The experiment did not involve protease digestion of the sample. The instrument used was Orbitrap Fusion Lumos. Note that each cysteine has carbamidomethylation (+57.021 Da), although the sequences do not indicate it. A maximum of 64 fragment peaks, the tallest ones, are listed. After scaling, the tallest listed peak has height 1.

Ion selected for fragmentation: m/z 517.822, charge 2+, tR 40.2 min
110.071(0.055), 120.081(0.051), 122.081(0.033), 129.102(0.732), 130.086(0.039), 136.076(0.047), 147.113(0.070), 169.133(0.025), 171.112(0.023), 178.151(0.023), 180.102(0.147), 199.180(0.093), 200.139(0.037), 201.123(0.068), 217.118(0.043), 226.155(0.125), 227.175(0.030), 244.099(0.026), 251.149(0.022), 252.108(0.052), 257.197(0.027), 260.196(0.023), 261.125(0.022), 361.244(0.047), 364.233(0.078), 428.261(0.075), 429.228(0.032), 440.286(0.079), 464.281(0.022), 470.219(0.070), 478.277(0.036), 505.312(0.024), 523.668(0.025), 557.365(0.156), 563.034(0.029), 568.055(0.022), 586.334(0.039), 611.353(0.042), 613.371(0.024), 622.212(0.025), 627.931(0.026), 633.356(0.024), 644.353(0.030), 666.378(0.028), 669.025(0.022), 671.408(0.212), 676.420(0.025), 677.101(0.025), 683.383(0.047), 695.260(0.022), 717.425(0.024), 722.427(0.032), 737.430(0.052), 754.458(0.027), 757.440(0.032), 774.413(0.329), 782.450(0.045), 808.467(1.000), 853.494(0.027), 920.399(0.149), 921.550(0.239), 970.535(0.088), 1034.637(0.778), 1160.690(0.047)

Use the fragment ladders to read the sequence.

A precursor at m/z 517.822 with charge 2+ means a neutral mass of 1033.629 Da.

y series, C-terminal end first, starting from the mass of water plus a proton (19.018):
y1 147.113: +128.095 = K
y2 260.196: +113.083 = L/I
y3 361.244: +101.048 = T
y5 557.365: +196.121 = a gap, perhaps P + V
y6 671.408: +114.043 = N
y7 808.467: +137.059 = H
y8 921.550: +113.083 = L/I
What remains between the final y ion and the whole peptide (MH+)? 113.09 = L/I

In the b series, reading runs from the N-terminus and begins at a proton (1.007):
b2 227.175: +226.168 = possibly L/I + L/I
b3 364.233: +137.058 = H
b4 478.277: +114.044 = N

What the steps support is LLHN<gap 196.121>TLK; they leave the rest open. I and L are not distinguished.

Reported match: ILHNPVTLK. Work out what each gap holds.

PV accounts for the 196.121 gap (calc. 196.121).
Calculated mass 1033.628 Da; observed 1033.629 Da.

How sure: 99%
What each peak is: 808.467: y7, 1034.637: prec, 129.102: y1-H2O, 921.550: y8, 671.408: y6, 557.365: y5, 199.180: a2, 364.233: b3, 147.113: y1, 110.071: Imm-H, 361.244: y3, 130.086: y1-NH3, 478.277: b4, 757.440: b7-H2O, 227.175: b2, 260.196: y2